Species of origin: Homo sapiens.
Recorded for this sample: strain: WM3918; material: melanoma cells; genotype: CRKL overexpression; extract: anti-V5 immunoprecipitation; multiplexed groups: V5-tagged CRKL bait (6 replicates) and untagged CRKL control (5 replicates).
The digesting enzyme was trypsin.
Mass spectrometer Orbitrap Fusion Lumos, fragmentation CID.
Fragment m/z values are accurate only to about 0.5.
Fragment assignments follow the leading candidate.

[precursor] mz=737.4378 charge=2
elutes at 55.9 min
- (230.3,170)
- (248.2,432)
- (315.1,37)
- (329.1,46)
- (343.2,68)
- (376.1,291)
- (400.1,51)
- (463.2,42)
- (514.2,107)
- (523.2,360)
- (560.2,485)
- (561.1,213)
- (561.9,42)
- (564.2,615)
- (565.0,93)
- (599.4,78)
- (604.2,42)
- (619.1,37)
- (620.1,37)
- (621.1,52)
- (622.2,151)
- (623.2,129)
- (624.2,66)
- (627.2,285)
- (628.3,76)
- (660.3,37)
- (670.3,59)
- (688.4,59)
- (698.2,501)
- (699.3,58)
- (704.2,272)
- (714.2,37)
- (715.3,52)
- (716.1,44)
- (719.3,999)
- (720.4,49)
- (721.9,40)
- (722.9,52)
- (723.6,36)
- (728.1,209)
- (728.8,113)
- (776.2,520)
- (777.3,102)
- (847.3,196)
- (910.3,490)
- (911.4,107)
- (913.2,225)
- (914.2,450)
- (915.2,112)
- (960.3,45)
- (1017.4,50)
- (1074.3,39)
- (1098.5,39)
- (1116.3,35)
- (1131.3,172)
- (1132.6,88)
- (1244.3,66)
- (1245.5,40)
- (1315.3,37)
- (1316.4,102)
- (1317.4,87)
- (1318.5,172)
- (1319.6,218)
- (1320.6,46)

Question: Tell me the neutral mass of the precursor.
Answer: Using (m/z − 1.00728) × 2, the mass is 1472.861 Da.

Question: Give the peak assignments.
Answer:
376.1 → y1
463.2 → y2
564.2 → y3
776.2 → y5
847.3 → y6
960.3 → y7
1017.4 → y8
1074.3 → y9
1131.3 → y10
400.1 → b2
514.2 → b4
627.2 → b5
698.2 → b6
910.3 → b8
1098.5 → b10
315.1 → a1
670.3 → a6
728.1 → precursor-18^2
565.0 → y3+i
628.3 → b5+i
699.3 → b6+i
911.4 → b8+i

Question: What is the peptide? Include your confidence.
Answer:
1. [TMT6plex]-LGGGLAPDTSK[TMT6plex] (confident, 99%)

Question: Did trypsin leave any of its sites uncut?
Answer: It has none.